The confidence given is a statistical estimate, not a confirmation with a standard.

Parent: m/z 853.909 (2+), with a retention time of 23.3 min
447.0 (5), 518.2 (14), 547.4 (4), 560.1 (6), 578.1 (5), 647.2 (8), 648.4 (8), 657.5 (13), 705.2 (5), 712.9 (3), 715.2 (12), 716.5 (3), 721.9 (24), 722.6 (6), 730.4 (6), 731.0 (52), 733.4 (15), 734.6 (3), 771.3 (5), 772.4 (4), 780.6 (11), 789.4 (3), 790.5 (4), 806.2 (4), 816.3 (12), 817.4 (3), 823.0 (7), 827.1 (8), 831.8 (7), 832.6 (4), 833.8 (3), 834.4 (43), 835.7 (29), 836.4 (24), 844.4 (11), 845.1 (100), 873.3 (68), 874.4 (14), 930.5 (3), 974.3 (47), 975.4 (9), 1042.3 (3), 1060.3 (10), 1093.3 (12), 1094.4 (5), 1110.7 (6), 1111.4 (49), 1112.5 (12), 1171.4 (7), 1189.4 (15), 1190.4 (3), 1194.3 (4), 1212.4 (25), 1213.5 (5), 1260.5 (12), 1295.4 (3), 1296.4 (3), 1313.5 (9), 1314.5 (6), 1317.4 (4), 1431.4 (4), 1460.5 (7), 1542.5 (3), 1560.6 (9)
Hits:
#1 FVFTTHTPEEAGNEK [almost certain, 99%]
Modified residues: none | Chemical formula: C76H111N19O26 | Bond coverage: 10 of 14 | From protein: Alpha-glucan phosphorylase (Amuc_0235, B2UMC9) | Residues: 211-225 | Organism: Akkermansia muciniphila | Residues whose order the peaks leave open: F1-V2, P8-E9, G12-E14
Interpreted peaks:
447.0 5 y4
518.2 14 y5
547.4 4 ?
560.1 6 ?
578.1 5 b5-H2O
647.2 8 y6
648.4 8 ?
657.5 13 y12²⁺
705.2 5 a6
712.9 3 ?
715.2 12 b6-H2O
716.5 3 ?
721.9 24 y13-H2O²⁺
722.6 6 ?
730.4 6 ?
731.0 52 y13²⁺
733.4 15 b6
734.6 3 b6 M+1
771.3 5 ?
772.4 4 ?
780.6 11 y14²⁺ or b14²⁺
789.4 3 ?
790.5 4 ?
806.2 4 ?
816.3 12 b7-H2O
817.4 3 b7-H2O M+1
823.0 7 ?
827.1 8 ?
831.8 7 ?
832.6 4 ?
833.8 3 ?
834.4 43 b7
835.7 29 ?
836.4 24 ?
844.4 11 ?
845.1 100 parent-H2O²⁺
873.3 68 y8
874.4 14 y8 M+1
930.5 3 ?
974.3 47 y9
975.4 9 y9 M+1
1042.3 3 ?
1060.3 10 b9
1093.3 12 y10-H2O
1094.4 5 ?
1110.7 6 ?
1111.4 49 y10
1112.5 12 y10 M+1
1171.4 7 b10-H2O
1189.4 15 b10
1190.4 3 b10 M+1
1194.3 4 ?
1212.4 25 y11
1213.5 5 y11 M+1
1260.5 12 b11
1295.4 3 y12-H2O
1296.4 3 y12-NH3
1313.5 9 y12
1314.5 6 y12 M+1
1317.4 4 ?
1431.4 4 ?
1460.5 7 y13
1542.5 3 ?
1560.6 9 b14

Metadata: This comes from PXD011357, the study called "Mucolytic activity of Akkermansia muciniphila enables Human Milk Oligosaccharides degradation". The origin of the sample is Akkermansia muciniphila ATCC BAA-835. Sample details: strain: Muc T (ATCC BAA-835); material: cells; genotype: wild type; medium: basal medium with 0.5% purified mucin; time: 15 h. Digestion enzyme: trypsin. Precursors were fragmented using CID; instrument: LTQ Orbitrap. Fragments were measured at unit resolution, so match them within 0.5 m/z.